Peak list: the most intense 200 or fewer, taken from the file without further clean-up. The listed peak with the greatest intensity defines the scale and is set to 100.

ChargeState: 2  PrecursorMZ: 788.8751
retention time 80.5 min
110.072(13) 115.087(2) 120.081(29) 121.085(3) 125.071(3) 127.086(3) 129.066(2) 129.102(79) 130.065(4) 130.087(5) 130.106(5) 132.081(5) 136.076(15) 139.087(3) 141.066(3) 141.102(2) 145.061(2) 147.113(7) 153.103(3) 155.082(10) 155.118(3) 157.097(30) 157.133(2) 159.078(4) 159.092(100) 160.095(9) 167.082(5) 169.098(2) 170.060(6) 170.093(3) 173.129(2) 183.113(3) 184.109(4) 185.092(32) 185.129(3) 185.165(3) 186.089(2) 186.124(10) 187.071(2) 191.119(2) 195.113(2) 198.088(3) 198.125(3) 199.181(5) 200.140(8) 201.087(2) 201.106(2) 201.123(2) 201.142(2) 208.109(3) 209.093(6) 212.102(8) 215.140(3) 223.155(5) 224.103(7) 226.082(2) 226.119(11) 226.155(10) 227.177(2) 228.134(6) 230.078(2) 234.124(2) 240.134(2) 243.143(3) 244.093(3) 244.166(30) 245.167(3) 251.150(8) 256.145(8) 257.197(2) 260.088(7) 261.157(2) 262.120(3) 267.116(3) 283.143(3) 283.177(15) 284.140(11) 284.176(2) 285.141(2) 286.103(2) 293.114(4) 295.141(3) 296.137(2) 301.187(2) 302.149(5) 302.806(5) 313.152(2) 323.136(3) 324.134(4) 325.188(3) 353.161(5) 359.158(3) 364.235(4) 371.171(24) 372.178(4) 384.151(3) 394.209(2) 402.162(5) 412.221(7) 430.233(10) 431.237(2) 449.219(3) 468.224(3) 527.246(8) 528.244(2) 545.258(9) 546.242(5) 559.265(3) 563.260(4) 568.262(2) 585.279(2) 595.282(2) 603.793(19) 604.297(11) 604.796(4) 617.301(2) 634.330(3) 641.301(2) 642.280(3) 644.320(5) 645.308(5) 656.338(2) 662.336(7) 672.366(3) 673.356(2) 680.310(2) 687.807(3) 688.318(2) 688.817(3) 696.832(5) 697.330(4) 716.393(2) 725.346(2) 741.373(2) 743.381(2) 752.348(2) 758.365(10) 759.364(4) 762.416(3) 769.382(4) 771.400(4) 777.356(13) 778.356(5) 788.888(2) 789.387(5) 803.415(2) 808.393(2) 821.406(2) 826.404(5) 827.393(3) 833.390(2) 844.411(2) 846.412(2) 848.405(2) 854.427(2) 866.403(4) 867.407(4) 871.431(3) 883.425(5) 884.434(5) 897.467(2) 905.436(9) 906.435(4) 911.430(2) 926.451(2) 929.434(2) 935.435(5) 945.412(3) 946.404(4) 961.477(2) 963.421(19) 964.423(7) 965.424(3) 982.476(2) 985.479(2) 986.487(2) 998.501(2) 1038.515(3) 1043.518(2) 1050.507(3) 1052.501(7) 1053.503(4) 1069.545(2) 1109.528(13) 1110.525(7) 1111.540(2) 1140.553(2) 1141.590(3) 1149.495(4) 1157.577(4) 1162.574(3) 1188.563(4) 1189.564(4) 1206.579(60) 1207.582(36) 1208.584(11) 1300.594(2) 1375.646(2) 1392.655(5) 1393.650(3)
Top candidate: SPWPGFFNVDGEPK, probability 0.99
Formula: C75H101N17O21
Intensity explained: 59%
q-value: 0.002
Protein: 2-oxoglutarate dehydrogenase-like, mitochondrial (Ogdhl, E9Q7L0)
Position in protein: 593-606
Species: Mus musculus
Precursor neutral mass: 1575.736 Da
Assigned peaks:
147.113  y1
244.166  y2
430.233  y4
545.258  y5
644.320  y6
758.365  y7
905.436  y8
1052.501  y9
1109.528  y10
1206.579  y11
603.793  y11^2+
1392.655  y12
696.832  y12^2+
185.092  b2
371.171  b3
468.224  b4
129.102  y1-H2O
130.087  y1-NH3
226.155  y2-H2O
412.221  y4-H2O
527.246  y5-H2O
1188.563  y11-H2O
595.282  y11-NH3^2+
688.318  y12-NH3^2+
167.082  b2-H2O
353.161  b3-H2O
157.097  a2
127.086  int. PG-CO
155.082  int. PG
159.078  int. GE-CO
187.071  int. GE
234.124  int. FN-CO
256.145  int. PW-CO
262.120  int. FN
284.140  int. PW
295.141  int. FF
302.149  int. PGF
449.219  int. PGFF
563.260  int. PGFFN
585.279  int. PWPGF
120.081  immonium F
159.092  immonium W
121.085  immonium F 13C
130.106  y1-H2O 13C
160.095  immonium W 13C
245.167  y2 13C
285.141  int. PW 13C
372.178  b3 13C
431.237  y4 13C
604.297  y11^2+ 13C
604.796  y11^2+ 13C2
688.817  y12-NH3^2+ 13C
697.330  y12^2+ 13C
759.364  y7 13C
906.435  y8 13C
1053.503  y9 13C
1110.525  y10 13C
1189.564  y11-H2O 13C
1207.582  y11 13C
1208.584  y11 13C2
1393.650  y12 13C

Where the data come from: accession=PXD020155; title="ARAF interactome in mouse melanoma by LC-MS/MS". Sample from Mus musculus. Sample details: strain: NRAS-mutated mouse melanoma cells; material: cultured melanoma cells; medium: HAM F-12 with 10% fetal bovine serum; extract: anti-ARAF immunoprecipitation, on-bead tryptic digest. Digestion: trypsin. The fragmentation method was HCD, and the measurements were made on Q Exactive HF-X.